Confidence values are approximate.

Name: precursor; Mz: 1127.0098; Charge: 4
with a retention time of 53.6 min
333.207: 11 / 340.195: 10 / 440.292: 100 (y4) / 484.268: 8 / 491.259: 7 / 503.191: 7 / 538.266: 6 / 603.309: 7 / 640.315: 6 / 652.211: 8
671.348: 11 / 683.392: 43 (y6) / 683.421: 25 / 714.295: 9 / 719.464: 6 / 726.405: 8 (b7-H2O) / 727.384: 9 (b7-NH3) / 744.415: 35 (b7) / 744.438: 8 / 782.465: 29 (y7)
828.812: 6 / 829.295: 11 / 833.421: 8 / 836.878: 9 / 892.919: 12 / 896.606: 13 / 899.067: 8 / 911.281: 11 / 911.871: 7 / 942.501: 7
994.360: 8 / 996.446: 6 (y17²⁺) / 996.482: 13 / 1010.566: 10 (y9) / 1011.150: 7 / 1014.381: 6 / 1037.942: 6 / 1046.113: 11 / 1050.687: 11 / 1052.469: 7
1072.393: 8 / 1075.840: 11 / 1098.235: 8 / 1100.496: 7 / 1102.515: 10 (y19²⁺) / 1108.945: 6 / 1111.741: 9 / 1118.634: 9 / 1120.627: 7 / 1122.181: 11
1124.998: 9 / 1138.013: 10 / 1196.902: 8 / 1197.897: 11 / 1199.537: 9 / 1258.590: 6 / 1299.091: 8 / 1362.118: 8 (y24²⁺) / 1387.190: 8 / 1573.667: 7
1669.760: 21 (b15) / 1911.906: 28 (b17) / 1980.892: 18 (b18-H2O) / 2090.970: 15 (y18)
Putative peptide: LFALNGQPNEEDEDPLESESSIVYDDEEENSEVVGWPPVK - 90%
Formula: C196H290N46O76
Calculated monoisotopic mass: 4504.0242 Da
Error: -3.1 ppm
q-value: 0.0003
Stretches of unproven order: L1-Q7, P8-P15, S18-S21, Y24-S31, E32-V33, G35-W36, P37-K40

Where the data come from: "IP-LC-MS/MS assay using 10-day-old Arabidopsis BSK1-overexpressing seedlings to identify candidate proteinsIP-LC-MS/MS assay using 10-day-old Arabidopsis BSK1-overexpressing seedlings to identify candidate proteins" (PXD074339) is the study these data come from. Taxonomy: Arabidopsis thaliana. The proteins were cleaved with trypsin. How were the spectra acquired? On timsTOF Pro, using CID.